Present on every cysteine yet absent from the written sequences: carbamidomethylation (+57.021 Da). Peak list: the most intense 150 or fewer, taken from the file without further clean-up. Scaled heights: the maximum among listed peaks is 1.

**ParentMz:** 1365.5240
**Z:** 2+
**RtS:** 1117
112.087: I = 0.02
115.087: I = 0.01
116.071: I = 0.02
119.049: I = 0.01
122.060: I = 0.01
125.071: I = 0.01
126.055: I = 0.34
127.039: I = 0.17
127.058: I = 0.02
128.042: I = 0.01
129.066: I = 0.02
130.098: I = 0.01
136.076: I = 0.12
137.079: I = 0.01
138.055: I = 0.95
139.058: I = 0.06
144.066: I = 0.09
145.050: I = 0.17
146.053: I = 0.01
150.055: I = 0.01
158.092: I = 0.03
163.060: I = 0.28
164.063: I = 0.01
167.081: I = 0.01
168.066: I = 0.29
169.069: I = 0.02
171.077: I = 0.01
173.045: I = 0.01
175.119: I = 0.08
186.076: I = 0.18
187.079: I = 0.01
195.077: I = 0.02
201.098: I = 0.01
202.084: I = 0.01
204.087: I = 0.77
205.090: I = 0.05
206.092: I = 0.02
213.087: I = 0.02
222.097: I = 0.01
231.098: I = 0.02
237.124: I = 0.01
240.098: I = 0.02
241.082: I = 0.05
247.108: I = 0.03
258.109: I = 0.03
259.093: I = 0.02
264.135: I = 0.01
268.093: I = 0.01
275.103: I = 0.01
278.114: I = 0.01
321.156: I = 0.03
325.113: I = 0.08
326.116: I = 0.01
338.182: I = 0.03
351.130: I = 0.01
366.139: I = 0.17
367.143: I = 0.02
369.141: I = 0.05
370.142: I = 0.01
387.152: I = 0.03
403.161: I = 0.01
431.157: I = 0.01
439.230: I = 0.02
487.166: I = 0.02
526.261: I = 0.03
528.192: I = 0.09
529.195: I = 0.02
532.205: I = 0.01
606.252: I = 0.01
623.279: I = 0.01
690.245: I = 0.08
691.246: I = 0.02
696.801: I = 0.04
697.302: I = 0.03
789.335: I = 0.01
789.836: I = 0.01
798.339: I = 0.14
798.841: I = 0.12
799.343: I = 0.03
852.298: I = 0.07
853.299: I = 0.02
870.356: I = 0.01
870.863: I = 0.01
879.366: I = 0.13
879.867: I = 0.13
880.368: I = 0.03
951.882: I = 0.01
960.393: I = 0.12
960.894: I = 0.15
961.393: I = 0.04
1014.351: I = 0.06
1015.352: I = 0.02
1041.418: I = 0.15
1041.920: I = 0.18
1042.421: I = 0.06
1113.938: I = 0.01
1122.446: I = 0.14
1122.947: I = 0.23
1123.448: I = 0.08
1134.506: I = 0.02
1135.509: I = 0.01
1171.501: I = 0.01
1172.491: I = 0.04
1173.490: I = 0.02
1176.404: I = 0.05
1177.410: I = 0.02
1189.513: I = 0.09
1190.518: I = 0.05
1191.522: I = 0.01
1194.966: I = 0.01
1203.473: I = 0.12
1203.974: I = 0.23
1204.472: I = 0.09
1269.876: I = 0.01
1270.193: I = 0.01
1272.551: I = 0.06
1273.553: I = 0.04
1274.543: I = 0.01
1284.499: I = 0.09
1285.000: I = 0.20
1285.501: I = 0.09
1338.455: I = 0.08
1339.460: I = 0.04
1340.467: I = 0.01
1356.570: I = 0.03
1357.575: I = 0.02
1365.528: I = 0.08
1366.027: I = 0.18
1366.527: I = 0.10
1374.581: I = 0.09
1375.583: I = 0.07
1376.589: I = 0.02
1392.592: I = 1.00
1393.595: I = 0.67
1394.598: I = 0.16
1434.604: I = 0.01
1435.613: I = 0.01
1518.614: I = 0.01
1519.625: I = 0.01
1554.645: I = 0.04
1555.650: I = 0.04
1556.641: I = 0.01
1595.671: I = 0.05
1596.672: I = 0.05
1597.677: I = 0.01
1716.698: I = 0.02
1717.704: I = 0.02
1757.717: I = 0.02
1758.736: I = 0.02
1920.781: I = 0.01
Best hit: EEQYN[+1540.5285]STYR
Certainty: 0.90
Formula: C108H168N16O65 | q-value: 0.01 | Neutral mass: 2729.033 Da | Residues the ladder does not order: Y4-N5
Assigned peaks: 112.087 -> immonium R-NH3 | 136.076 -> immonium Y | 137.079 -> immonium Y isotope | 138.055 -> oxonium HexNAc fragment | 139.058 -> oxonium HexNAc fragment isotope | 144.066 -> oxonium HexNAc fragment | 158.092 -> y(1)-NH3 | 168.066 -> oxonium HexNAc-2H2O | 169.069 -> oxonium HexNAc-2H2O isotope | 175.119 -> y(1) | 186.076 -> oxonium HexNAc-H2O | 187.079 -> oxonium HexNAc-H2O isotope | 202.084 -> internal NS | 204.087 -> oxonium HexNAc | 205.090 -> oxonium HexNAc isotope | 231.098 -> a(2) | 240.098 -> internal EQ-H2O | 241.082 -> b(2)-H2O | 258.109 -> internal EQ | 259.093 -> b(2) | 278.114 -> internal YN | 321.156 -> y(2)-NH3 | 338.182 -> y(2) | 366.139 -> oxonium HexHexNAc | 367.143 -> oxonium HexHexNAc isotope | 369.141 -> b(3)-H2O | 370.142 -> b(3)-H2O isotope | 387.152 -> b(3) | 439.230 -> y(3) | 526.261 -> y(4) | 528.192 -> oxonium Hex2HexNAc | 529.195 -> oxonium Hex2HexNAc isotope | 696.801 -> Y1 2+ | 697.302 -> Y1 2+ isotope | 798.339 -> Y2 2+ | 798.841 -> Y2 2+ isotope | 799.343 -> Y2 2+ 2nd isotope | 879.366 -> Y3 2+ | 879.867 -> Y3 2+ isotope | 880.368 -> Y3 2+ 2nd isotope | 960.393 -> Y4 2+ | 960.894 -> Y4 2+ isotope | 961.393 -> Y4 2+ 2nd isotope | 1041.418 -> Y5 2+ | 1041.920 -> Y5 2+ isotope | 1042.421 -> Y5 2+ 2nd isotope | 1189.513 -> Y0 | 1190.518 -> Y0 isotope | 1191.522 -> Y0 2nd isotope | 1365.528 -> p 2+ | 1366.027 -> p 2+ isotope | 1366.527 -> p 2+ 2nd isotope | 1392.592 -> Y1 | 1393.595 -> Y1 isotope | 1394.598 -> Y1 2nd isotope | 1595.671 -> Y2 | 1596.672 -> Y2 isotope | 1597.677 -> Y2 2nd isotope | 1757.717 -> Y3

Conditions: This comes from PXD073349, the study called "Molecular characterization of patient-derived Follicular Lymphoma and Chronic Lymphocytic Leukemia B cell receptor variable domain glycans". Origin (species): Homo sapiens. Sample conditions: material: B cell receptor immunoglobulin (gel band); isotype: IgG. The digestion used trypsin. Instrument for these spectra: Orbitrap Exploris 480.